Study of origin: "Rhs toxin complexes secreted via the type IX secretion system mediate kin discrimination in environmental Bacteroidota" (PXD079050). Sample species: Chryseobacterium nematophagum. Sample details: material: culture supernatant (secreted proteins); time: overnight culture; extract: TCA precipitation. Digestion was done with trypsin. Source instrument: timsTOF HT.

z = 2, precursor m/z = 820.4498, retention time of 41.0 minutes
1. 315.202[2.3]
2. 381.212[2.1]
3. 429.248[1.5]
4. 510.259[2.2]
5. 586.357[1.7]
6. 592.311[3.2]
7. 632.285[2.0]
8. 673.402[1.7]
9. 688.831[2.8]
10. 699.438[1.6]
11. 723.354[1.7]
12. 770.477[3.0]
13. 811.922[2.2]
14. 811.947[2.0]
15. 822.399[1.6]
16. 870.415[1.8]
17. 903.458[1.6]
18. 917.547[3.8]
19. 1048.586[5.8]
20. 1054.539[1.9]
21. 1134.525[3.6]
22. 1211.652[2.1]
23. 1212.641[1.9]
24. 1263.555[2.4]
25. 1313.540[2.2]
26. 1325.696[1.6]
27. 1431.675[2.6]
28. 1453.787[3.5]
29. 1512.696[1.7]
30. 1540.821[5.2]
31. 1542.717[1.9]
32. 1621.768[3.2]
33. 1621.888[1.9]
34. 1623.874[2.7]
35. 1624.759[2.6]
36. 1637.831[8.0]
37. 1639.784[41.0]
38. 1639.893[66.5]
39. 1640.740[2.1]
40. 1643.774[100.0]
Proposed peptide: VSNKYMFAIVATPAK [high]
PTMs: none | Formula: C76H122N18O20S | Monoisotopic mass: 1638.8803 Da | Error: +2.9 ppm | Matched intensity: 35% | Observed mass: 1638.885 Da | Order not fixed by the main ion series: N3-K4, V10-T12, P13-K15
Fragment ions: 315.202 (y3); 429.248 (b4); 586.357 (y6); 592.311 (b5); 699.438 (y7); 723.354 (b6); 770.477 (y8); 870.415 (b7); 917.547 (y9); 1048.586 (y10); 1054.539 (b9); 1211.652 (y11); 1325.696 (b12); 1453.787 (y13); 1540.821 (y14); 1639.893 (prec)